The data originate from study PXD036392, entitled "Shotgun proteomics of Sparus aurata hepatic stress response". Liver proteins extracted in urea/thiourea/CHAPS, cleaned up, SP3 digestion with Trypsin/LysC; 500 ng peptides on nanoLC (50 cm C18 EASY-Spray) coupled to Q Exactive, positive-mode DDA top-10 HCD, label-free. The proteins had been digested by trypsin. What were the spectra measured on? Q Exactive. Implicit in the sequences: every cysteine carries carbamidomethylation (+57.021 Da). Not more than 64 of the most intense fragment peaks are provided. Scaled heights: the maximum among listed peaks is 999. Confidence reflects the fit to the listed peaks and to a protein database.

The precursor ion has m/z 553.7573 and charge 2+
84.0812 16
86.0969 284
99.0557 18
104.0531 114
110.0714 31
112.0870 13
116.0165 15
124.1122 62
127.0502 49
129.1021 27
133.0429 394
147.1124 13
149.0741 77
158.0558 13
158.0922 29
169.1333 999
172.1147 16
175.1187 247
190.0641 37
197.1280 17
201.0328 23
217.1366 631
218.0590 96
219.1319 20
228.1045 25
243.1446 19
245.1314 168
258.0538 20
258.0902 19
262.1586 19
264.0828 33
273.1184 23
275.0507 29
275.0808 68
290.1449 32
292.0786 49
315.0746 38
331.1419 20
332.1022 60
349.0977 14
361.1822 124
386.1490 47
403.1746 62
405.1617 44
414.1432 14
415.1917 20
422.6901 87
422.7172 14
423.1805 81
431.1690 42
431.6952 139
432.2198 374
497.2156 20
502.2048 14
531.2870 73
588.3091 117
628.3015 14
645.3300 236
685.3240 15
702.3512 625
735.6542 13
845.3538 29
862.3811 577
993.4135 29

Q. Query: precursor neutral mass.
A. Neutral mass = 2 × (m/z − 1.00728) = 1105.500 Da.

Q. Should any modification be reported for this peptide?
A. None to report.

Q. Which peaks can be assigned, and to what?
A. 175.1187 [y1] | 290.1449 [y2] | 361.1822 [y3] | 432.2198 [y4] | 531.2870 [y5] | 588.3091 [y6] | 645.3300 [y7] | 702.3512 [y8] | 862.3811 [y9] | 431.6952 [y9^2] | 993.4135 [y10] | 497.2156 [y10^2] | 245.1314 [b2] | 405.1617 [b3] | 158.0922 [y1-17] | 273.1184 [y2-17] | 415.1917 [y4-17] | 628.3015 [y7-17] | 685.3240 [y8-17] | 845.3538 [y9-17] | 422.6901 [y9-18^2] | 423.1805 [y9-17^2] | 217.1366 [a2] | 190.0641 [internal-CG-28] | 218.0590 [internal-CG] | 264.0828 [internal-MC-28] | 275.0808 [internal-CGG] | 292.0786 [internal-MC] | 332.1022 [internal-CGGG] | 349.0977 [internal-MCG] | 86.0969 [L/I immonium] | 104.0531 [M immonium] | 112.0870 [R-17 immonium] | 133.0429 [C(cam) immonium]

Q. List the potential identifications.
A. LMCGGGVAADR (confidence 99%)

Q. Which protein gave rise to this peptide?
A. aldehyde dehydrogenase (NAD(+)) (ALDH2, A0A671XID6), residues 388 to 398.

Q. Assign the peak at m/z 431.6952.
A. m/z 431.6952 is labelled y9^2, which refers to the last 9 residues (CGGGVAADR), charge 2+.